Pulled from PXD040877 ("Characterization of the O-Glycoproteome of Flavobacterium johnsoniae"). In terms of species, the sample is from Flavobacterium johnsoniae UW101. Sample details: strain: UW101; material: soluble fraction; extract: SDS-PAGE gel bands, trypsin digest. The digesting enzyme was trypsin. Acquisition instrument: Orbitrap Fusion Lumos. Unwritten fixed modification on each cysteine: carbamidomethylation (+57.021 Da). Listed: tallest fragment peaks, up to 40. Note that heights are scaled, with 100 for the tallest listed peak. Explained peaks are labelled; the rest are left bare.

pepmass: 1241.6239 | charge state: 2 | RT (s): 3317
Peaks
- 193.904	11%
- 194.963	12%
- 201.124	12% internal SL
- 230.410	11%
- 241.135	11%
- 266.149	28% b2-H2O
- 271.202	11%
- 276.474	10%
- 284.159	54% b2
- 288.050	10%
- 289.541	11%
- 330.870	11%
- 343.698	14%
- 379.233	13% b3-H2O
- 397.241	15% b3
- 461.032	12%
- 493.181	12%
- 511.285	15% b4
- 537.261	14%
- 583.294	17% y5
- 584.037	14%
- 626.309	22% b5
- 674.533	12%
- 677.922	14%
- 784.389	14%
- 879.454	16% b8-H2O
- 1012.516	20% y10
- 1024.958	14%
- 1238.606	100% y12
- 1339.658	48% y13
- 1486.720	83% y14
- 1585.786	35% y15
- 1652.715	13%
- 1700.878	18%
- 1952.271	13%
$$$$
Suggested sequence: (+42.01)-LQLNDASLVFTPESSAALGFGFR
Certainty: 90%
Lower-ranked matches: none found
Mods: acetylation on the N-terminus
Chemical formula: C113H172N28O35
Calculated mass: 2481.2540 Da
Explained intensity: 65%
Source protein: Elongation factor 4 (lepA, A5FLU8)
Species: Flavobacterium johnsoniae
Order taken from the database: L1-Q2, A6-L8, P12-E13, S14-L18, G19-R23